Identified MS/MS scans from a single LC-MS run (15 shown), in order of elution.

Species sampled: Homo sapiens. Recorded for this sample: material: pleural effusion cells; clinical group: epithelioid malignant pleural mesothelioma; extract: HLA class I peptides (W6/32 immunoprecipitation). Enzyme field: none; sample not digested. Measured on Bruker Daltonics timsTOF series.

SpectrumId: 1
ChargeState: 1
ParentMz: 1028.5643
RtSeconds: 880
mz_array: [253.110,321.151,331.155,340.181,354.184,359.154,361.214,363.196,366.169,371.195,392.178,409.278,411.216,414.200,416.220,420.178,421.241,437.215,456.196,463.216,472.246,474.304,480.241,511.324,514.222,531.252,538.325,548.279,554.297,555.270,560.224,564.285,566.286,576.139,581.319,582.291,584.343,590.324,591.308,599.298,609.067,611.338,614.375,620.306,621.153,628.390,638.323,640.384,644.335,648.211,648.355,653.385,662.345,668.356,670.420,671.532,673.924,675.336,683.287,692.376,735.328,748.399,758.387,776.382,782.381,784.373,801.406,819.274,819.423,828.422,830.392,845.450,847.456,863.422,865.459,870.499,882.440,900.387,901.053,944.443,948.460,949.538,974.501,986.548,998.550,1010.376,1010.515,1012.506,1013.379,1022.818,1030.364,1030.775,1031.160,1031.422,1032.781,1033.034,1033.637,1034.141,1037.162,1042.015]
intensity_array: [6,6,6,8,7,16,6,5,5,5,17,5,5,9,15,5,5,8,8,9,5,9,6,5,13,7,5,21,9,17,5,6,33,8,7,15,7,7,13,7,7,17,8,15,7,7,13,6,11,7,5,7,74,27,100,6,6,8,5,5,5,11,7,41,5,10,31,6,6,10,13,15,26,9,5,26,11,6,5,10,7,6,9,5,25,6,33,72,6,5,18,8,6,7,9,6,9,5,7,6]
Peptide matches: {"SAAEPVIVSR": 0.99}
Intensity explained: 18%
From protein: OTU domain-containing protein 1 (OTUD1, Q5VV17)
Organism: Homo sapiens
Fragment annotation:
  331.155 a4
  359.154 b4
  361.214 y3
  456.196 b5
  474.304 y4
  555.270 b6
  653.385 y6-NH3
  668.356 b7
  670.420 y6
  870.499 y8
Another precursor seems to contribute: EVYAKANSF (1+), giving b3 392.178, b4 463.216, y5 566.286, b5 591.308, b6 662.345, b7 776.382, b8 863.422

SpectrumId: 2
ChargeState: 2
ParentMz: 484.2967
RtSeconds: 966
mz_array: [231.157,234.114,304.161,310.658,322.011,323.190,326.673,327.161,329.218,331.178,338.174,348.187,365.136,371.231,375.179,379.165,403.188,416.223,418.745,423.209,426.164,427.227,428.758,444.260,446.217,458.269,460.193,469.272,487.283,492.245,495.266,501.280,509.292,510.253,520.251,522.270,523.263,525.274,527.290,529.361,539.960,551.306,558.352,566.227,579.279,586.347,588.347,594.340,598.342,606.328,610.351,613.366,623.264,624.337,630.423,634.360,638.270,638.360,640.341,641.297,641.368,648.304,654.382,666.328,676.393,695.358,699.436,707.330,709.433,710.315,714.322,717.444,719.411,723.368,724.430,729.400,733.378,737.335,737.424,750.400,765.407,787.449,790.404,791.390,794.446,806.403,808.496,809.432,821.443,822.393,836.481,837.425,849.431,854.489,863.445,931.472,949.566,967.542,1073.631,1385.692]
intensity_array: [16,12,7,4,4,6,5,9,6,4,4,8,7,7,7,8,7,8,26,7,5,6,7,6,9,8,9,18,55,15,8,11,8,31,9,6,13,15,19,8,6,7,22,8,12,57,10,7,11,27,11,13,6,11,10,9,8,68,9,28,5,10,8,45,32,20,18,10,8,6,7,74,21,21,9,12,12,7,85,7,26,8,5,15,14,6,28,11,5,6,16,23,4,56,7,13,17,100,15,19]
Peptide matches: {"IHSTAKVVL": 0.99}
Intensity explained: 32%
Fragment annotation:
  231.157 y2
  338.174 b3
  418.745 b8(2+)
  492.245 b5-H2O
  510.253 b5
  529.361 y5
  610.351 a6
  613.366 y6-NH3
  630.423 y6
  638.360 b6
  699.436 y7-H2O
  717.444 y7
  719.411 b7-H2O
  737.424 b7
  808.496 a8
  836.481 b8
  854.489 y8

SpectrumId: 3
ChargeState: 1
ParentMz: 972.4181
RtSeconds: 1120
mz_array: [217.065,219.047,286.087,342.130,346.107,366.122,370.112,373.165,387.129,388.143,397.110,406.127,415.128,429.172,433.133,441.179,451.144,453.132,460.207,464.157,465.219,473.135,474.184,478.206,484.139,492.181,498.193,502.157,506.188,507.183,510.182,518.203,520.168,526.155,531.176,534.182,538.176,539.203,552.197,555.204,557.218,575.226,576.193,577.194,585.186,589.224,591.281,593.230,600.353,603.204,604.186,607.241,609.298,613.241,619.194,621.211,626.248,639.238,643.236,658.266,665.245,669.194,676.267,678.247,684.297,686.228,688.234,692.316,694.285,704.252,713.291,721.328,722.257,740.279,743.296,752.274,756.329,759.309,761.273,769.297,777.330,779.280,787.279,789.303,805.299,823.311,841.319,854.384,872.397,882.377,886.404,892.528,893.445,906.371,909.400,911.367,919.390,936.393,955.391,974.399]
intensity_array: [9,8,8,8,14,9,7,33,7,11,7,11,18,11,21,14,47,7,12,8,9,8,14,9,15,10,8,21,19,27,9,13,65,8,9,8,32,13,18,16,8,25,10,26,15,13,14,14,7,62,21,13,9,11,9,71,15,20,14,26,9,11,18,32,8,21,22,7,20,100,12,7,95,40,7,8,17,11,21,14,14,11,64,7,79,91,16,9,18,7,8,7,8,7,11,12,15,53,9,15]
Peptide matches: {"DTM(+15.99)SSTTTL": 0.99}
Intensity explained: 32%
From protein: Charged multivesicular body protein 1b (CHMP1B, Q7LBR1)
Organism: Homo sapiens
Fragment annotation:
  433.133 b4-H2O
  451.144 b4
  474.184 b5-CH4SO
  510.182 a5
  520.168 b5-H2O
  538.176 b5
  575.226 b6-CH4SO
  591.281 y6-H2O
  609.298 y6
  621.211 b6-H2O
  639.238 b6
  676.267 b7-CH4SO
  722.257 b7-H2O
  740.279 b7
  756.329 y7
  823.311 b8-H2O
  841.319 b8
  955.391 prec-NH3

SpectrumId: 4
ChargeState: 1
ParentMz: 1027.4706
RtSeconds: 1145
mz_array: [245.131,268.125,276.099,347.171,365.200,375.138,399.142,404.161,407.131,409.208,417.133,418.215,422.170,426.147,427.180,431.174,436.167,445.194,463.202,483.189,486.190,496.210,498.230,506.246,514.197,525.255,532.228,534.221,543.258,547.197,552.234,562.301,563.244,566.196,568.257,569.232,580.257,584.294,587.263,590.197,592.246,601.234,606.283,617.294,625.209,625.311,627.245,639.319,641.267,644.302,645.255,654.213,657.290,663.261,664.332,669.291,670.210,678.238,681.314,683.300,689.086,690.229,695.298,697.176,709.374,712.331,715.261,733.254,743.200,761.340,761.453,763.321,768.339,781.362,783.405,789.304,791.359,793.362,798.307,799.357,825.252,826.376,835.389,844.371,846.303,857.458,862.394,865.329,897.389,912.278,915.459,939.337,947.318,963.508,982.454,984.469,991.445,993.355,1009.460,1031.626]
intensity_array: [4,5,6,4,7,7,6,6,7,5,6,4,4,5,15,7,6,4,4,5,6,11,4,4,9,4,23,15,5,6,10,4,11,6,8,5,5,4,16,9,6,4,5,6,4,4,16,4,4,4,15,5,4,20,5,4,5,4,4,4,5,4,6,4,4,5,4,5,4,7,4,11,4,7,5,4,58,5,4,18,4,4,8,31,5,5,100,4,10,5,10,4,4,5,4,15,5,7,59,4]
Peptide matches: {"EVSESMKAF": 0.99}
Intensity explained: 43%
From protein: Protein ecdysoneless homolog (ECD, O95905)
Organism: Homo sapiens
Fragment annotation:
  347.171 int(SMK)
  418.215 int(SMKA)
  427.180 b4-H2O
  445.194 b4
  532.228 b5
  645.255 b6-H2O
  663.261 b6
  695.298 y6-NH3
  712.331 y6
  781.362 y7-H2O
  791.359 b7
  799.357 y7
  844.371 b8-H2O
  862.394 b8
  1009.460 prec-H2O

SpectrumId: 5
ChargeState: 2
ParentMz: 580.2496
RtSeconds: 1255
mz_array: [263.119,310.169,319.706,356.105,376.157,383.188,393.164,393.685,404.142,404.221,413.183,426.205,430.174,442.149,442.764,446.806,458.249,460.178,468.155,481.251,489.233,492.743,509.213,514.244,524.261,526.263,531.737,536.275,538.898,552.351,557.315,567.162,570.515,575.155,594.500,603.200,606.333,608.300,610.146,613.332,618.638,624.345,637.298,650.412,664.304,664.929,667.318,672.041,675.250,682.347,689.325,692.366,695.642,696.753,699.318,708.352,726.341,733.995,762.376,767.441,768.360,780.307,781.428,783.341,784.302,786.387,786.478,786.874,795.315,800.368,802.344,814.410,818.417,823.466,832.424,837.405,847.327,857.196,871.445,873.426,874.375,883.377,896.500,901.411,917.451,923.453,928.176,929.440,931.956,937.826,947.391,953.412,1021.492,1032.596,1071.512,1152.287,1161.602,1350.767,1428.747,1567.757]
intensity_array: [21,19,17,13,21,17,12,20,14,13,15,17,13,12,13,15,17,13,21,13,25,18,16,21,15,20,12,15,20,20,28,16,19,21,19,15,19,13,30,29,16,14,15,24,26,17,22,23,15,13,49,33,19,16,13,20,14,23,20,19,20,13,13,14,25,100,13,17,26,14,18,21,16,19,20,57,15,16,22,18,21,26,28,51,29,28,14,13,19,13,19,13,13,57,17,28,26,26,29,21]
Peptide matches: {"EEDPYICKY": 0.99}
Intensity explained: 15%
From protein: Zinc finger protein 639 (ZNF639, Q9UID6)
Organism: Homo sapiens
Fragment annotation:
  310.169 y2
  356.105 b3-H2O
  393.685 y6(2+)
  413.183 y3
  526.263 y4
  689.325 y5
  786.387 y6
  883.377 y7-H2O
  901.411 y7

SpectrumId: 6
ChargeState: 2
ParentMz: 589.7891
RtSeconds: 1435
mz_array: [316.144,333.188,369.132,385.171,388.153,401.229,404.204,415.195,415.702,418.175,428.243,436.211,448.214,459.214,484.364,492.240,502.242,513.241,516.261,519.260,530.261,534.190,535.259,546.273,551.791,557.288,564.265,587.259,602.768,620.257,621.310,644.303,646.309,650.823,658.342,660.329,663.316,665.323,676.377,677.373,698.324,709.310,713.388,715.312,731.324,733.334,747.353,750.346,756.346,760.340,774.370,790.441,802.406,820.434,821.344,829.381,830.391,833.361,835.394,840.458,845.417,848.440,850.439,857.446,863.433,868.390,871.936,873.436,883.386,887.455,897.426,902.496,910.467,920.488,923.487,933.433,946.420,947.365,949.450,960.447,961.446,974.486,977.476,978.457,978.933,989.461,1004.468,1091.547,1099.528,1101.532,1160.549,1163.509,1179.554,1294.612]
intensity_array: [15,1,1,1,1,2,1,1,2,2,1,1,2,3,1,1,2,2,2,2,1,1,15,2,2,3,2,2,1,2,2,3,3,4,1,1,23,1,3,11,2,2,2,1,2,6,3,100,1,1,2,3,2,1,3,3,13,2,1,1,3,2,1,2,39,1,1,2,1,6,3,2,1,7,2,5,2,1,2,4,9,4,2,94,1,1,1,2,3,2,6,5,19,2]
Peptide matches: {"SIDISQSRSW": 0.99}
Intensity explained: 62%
From protein: Proline-rich protein 11 (PRR11, Q96HE9)
Organism: Homo sapiens
Fragment annotation:
  316.144 b3
  516.261 b5
  535.259 y4
  546.273 y9(2+)
  663.316 y5
  733.334 y6-NH3
  750.346 y6
  845.417 y7-H2O
  863.433 y7
  887.455 b8
  960.447 y8-H2O
  961.446 y8-NH3
  974.486 b9
  978.457 y8
  1091.547 y9

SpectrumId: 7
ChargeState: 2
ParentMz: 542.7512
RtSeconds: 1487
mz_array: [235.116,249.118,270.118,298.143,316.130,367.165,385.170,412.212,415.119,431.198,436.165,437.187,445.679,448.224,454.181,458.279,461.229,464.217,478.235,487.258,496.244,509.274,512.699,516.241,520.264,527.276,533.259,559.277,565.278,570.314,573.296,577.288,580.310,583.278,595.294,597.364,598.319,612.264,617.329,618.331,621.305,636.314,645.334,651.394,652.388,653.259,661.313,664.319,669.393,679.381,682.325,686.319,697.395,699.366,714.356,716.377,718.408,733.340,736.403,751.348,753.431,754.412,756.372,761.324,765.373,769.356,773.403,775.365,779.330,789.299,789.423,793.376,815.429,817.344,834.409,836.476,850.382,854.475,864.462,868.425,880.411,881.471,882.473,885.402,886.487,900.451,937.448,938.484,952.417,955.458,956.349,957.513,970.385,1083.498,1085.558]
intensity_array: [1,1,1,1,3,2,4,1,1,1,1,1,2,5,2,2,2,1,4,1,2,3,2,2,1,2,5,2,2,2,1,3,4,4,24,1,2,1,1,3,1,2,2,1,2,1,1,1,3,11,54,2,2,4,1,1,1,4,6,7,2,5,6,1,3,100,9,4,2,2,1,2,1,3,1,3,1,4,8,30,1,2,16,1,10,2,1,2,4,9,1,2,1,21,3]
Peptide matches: {"ESVSSFRSW": 0.99}
Intensity explained: 52%
From protein: Phosphatidylinositol-3,5-bisphosphate 3-phosphatase MTMR3 (MTMR3, Q13615)
Organism: Homo sapiens
Fragment annotation:
  431.198 y3-NH3
  448.224 y3
  478.235 y8(2+)
  577.288 y4-H2O
  595.294 y4
  664.319 y5-H2O
  682.325 y5
  751.348 y6-H2O
  765.373 a7
  769.356 y6
  775.365 b7-H2O
  793.376 b7
  868.425 y7
  880.411 b8
  937.448 y8-H2O
  955.458 y8

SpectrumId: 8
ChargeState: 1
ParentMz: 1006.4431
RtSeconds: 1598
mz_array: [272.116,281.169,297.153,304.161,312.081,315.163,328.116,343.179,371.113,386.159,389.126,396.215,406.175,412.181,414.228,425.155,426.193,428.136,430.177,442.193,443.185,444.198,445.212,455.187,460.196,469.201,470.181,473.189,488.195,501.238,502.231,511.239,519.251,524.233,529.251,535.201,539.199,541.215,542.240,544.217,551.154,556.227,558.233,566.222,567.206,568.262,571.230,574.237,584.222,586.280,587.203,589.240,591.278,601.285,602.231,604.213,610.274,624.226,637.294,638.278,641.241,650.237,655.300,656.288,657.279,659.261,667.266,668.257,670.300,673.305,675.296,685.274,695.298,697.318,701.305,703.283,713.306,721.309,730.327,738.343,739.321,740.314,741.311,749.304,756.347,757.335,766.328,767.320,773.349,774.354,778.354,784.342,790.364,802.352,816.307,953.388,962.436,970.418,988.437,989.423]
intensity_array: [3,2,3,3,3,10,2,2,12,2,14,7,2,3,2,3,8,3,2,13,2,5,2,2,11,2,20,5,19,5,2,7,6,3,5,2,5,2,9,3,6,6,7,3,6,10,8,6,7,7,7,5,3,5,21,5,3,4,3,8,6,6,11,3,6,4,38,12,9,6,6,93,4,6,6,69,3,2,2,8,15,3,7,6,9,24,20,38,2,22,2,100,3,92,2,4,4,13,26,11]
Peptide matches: {"ESGDVNTVW": 0.99}
Intensity explained: 55%
From protein: Ras GTPase-activating-like protein IQGAP1 (IQGAP1, P46940)
Organism: Homo sapiens
Fragment annotation:
  272.116 int(GDV)
  297.153 int(VNT-H2O)
  304.161 y2
  315.163 int(VNT)
  371.113 b4-H2O
  386.159 int(GDVN)
  389.126 b4
  414.228 int(VNTV)
  460.196 a5
  470.181 b5-H2O
  488.195 b5
  501.238 y4-H2O
  502.231 y4-NH3
  519.251 y4
  574.237 a6
  584.222 b6-H2O
  601.285 y5-NH3
  602.231 b6
  675.296 a7
  685.274 b7-H2O
  703.283 b7
  773.349 y7-NH3
  774.354 a8
  784.342 b8-H2O
  790.364 y7
  802.352 b8
  988.437 prec-H2O
  989.423 prec-NH3

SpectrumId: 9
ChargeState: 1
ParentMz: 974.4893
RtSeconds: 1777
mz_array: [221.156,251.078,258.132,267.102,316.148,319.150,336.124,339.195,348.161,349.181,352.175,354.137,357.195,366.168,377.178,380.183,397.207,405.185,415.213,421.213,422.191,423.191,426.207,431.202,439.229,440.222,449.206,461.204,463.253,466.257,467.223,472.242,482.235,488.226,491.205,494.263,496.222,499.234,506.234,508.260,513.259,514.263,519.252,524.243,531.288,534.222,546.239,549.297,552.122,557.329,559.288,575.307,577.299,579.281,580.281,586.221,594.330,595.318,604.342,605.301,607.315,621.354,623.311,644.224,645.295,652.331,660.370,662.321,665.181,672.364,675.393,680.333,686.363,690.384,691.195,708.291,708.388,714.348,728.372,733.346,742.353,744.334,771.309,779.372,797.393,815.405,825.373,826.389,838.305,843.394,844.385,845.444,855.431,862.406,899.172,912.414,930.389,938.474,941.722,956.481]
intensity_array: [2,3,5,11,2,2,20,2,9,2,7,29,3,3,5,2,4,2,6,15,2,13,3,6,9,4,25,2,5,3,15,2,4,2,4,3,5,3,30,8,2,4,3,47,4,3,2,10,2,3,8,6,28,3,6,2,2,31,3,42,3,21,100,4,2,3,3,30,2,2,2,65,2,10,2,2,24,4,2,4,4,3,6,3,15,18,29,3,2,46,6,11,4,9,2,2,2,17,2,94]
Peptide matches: {"EHSLGVGYL": 0.99}
Intensity explained: 66%
From protein: Deoxynucleoside triphosphate triphosphohydrolase SAMHD1 (SAMHD1, Q9Y3Z3)
Organism: Homo sapiens
Fragment annotation:
  267.102 b2
  354.137 b3
  377.178 int(GVGY)
  439.229 a4
  449.206 b4-H2O
  467.223 b4
  506.234 b5-H2O
  524.243 b5
  595.318 a6
  605.301 b6-H2O
  621.354 y6
  623.311 b6
  652.331 a7
  662.321 b7-H2O
  680.333 b7
  690.384 y7-H2O
  708.388 y7
  815.405 a8
  825.373 b8-H2O
  826.389 b8-H2O M+1
  843.394 b8
  844.385 b8 M+1
  845.444 y8
  956.481 prec-H2O

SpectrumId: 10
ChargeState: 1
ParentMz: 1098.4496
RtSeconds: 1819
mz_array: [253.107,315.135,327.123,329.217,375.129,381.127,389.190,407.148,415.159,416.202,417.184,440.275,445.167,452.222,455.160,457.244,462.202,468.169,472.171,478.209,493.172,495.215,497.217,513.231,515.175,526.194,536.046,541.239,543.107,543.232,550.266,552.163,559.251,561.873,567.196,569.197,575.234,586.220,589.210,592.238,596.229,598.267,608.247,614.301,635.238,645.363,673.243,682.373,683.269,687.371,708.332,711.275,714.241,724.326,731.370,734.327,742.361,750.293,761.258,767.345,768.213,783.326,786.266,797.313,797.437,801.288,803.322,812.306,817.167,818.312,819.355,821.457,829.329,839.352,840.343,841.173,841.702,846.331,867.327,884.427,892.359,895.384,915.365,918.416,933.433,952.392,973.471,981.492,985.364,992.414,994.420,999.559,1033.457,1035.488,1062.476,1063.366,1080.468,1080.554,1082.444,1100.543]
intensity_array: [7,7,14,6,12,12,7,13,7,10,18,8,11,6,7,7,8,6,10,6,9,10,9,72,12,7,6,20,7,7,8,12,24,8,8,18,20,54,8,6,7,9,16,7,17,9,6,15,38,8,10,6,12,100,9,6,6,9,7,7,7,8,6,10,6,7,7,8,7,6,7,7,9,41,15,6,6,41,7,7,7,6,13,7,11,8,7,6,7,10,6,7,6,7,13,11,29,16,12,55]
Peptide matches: {"MQDPNPYSF": 0.99}
Intensity explained: 40%
From protein: Serine/threonine-protein kinase A-Raf (ARAF, P10398)
Organism: Homo sapiens
Fragment annotation:
  253.107 y2
  327.123 int(DPN)
  375.129 b3
  455.160 b4-NH3
  472.171 b4
  495.215 y4-H2O
  513.231 y4
  559.251 int(PNPYS)
  569.197 b5-NH3
  586.220 b5
  683.269 b6
  724.326 y6
  829.329 b7-NH3
  839.352 y7
  840.343 y7 M+1
  846.331 b7
  915.365 b8-H2O
  1080.468 prec-H2O

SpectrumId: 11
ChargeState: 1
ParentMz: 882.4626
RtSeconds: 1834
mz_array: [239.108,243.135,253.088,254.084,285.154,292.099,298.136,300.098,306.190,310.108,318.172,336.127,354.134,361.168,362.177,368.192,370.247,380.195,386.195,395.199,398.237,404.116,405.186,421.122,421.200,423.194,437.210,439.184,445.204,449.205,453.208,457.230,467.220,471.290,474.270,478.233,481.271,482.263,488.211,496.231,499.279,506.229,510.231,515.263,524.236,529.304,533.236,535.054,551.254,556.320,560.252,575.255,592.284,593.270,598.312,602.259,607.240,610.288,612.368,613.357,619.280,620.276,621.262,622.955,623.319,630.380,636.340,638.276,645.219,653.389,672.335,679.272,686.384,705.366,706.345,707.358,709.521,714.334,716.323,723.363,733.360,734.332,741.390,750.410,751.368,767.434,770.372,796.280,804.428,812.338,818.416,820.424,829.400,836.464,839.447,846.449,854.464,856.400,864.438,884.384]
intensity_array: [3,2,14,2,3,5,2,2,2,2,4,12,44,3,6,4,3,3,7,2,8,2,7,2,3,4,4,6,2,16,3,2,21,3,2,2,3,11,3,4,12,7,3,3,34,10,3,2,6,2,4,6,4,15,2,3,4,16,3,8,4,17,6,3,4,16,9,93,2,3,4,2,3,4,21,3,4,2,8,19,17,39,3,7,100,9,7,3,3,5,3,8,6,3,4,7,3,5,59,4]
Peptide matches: {"DHTLGNII": 0.99}
Intensity explained: 63%
Fragment annotation:
  239.108 int(HT)
  253.088 b2
  285.154 int(LGN)
  354.134 b3
  386.195 int(TLGN)
  398.237 y4-H2O
  449.205 b4-H2O
  467.220 b4
  506.229 b5-H2O
  524.236 b5
  610.288 a6
  612.368 y6-H2O
  613.357 y6-NH3
  620.276 b6-H2O
  621.262 b6-NH3
  630.380 y6
  638.276 b6
  723.363 a7
  733.360 b7-H2O
  734.332 b7-NH3
  750.410 y7-NH3
  751.368 b7
  767.434 y7
  864.438 prec-H2O

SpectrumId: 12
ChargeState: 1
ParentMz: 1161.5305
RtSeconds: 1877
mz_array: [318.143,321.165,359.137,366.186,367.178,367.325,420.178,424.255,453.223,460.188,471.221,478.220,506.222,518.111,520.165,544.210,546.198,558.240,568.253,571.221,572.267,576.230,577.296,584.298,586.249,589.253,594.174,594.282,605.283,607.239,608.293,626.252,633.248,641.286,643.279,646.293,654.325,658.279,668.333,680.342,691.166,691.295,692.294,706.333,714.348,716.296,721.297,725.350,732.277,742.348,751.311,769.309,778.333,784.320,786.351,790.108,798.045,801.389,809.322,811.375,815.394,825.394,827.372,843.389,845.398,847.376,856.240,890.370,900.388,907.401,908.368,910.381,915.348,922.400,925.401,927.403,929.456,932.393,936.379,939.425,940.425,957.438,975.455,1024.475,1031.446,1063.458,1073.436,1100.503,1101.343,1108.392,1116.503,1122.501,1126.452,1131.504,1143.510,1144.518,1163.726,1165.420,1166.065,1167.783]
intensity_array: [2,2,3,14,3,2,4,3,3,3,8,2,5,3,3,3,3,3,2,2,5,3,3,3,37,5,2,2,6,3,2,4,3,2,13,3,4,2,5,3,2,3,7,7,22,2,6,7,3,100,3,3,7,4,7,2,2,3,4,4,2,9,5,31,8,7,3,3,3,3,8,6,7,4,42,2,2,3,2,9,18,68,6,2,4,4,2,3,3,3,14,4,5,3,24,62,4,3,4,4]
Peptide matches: {"HVFSDGVTNW": 0.99}
Intensity explained: 61%
From protein: Induced myeloid leukemia cell differentiation protein Mcl-1 (MCL1, Q07820)
Organism: Homo sapiens
Fragment annotation:
  420.178 y3
  471.221 b4
  568.253 b5-H2O
  586.249 b5
  643.279 b6
  691.295 y6
  714.348 a7
  742.348 b7
  778.333 y7
  815.394 a8
  825.394 b8-H2O
  843.389 b8
  907.401 y8-H2O
  908.368 y8-NH3
  925.401 y8
  939.425 b9-H2O
  940.425 b9-NH3
  957.438 b9
  1024.475 y9
  1143.510 prec-H2O
  1144.518 prec-NH3

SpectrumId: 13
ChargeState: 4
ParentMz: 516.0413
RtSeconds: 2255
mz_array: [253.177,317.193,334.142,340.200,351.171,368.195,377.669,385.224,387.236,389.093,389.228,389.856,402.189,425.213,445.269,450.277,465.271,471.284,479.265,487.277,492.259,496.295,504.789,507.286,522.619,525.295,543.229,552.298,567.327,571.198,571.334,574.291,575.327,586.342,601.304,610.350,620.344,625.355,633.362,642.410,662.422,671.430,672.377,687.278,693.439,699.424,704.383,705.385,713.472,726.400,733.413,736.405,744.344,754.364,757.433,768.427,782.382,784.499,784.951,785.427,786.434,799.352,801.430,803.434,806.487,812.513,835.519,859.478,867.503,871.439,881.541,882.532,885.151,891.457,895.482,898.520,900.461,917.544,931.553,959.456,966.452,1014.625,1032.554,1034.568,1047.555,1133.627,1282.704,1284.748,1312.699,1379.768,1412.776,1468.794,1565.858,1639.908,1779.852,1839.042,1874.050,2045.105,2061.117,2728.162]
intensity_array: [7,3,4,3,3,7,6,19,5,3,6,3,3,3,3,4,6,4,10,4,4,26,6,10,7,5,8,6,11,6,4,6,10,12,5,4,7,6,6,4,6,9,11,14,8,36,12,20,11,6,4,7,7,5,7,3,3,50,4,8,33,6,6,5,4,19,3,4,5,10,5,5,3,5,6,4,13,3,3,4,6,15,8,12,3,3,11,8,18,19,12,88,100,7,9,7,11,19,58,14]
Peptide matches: {"RPNKPGVYVRVSRFVTW": 0.90}
Intensity explained: 36%
From protein: Plasminogen (PLG, P00747)
Organism: Homo sapiens
Fragment annotation:
  340.200 a3
  351.171 b3-NH3
  368.195 b3
  479.265 b4-NH3
  496.295 b4
  522.619 y13(3+)
  575.327 y9(2+)
  625.355 b11-NH3(2+)
  672.377 int(PGVYVR)
  726.400 y12-NH3(2+)
  895.482 b8-NH3
  1032.554 y8-H2O
  1312.699 y10
  1468.794 y12
  1565.858 y13
  1639.908 b14-NH3
  1839.042 b16-H2O
  2061.117 prec

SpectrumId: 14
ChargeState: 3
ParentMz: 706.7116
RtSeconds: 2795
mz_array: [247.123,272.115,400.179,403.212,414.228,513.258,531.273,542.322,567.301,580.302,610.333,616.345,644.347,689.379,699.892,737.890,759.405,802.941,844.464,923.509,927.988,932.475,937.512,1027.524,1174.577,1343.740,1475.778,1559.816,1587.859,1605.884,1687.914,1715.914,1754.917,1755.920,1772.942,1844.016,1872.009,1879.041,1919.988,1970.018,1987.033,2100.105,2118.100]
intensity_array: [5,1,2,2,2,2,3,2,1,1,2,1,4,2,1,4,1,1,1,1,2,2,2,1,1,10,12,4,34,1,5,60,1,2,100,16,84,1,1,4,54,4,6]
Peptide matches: {"AKDVKFGADARALMLQGVDL": 0.99}
Intensity explained: 93%
From protein: 60 kDa heat shock protein, mitochondrial (HSPD1, P10809)
Organism: Homo sapiens
Fragment annotation:
  247.123 y2
  400.179 int(QGVD)
  403.212 y4
  414.228 b4
  513.258 y5-H2O
  531.273 y5
  542.322 b5
  580.302 b11(2+)
  644.347 y6
  689.379 b6
  737.890 b14(2+)
  844.464 y16-NH3(2+)
  927.988 b18-NH3(2+)
  932.475 b9
  1343.740 b13
  1559.816 y15-NH3
  1587.859 b15
  1687.914 y16-NH3
  1715.914 b16
  1754.917 b17-H2O
  1755.920 b17-NH3
  1772.942 b17
  1844.016 a18
  1872.009 b18
  1970.018 b19-NH3
  1987.033 b19
  2118.100 prec

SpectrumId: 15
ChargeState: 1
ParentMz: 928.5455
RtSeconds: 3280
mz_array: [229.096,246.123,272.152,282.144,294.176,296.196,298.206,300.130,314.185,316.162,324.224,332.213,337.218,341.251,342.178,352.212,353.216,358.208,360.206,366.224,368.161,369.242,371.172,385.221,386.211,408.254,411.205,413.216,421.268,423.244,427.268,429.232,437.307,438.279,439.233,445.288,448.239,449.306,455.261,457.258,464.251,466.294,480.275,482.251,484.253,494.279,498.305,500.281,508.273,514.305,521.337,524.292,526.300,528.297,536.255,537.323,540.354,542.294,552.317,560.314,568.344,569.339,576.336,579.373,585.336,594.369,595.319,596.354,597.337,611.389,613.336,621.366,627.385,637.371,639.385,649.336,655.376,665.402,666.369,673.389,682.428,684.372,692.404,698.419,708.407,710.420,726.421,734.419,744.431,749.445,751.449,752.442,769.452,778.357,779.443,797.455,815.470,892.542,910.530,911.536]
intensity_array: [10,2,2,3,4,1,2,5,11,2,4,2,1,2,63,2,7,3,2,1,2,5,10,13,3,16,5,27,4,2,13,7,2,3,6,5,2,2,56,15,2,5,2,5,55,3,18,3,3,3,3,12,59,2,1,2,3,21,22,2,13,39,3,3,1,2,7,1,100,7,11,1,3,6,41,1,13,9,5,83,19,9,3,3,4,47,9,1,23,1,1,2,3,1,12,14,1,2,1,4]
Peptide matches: {"LAAPMILSL": 0.99}
Intensity explained: 60%
From protein: Phosphatidate phosphatase LPIN2 (LPIN2, Q92539)
Organism: Homo sapiens
Fragment annotation:
  300.130 int(APM)
  332.213 y3
  342.178 int(PMI)
  353.216 b4
  358.208 int(MIL)
  371.172 int(AAPM)
  413.216 int(APMI)
  445.288 y4
  455.261 int(PMIL)
  484.253 b5
  542.294 int(PMILS)
  569.339 a6
  576.336 y5
  597.337 b6
  655.376 y6-H2O
  673.389 y6
  682.428 a7
  692.404 b7-H2O
  710.420 b7
  726.421 y7-H2O
  744.431 y7
  769.452 a8
  779.443 b8-H2O
  797.455 b8
  815.470 y8
  910.530 prec-H2O
  911.536 prec-NH3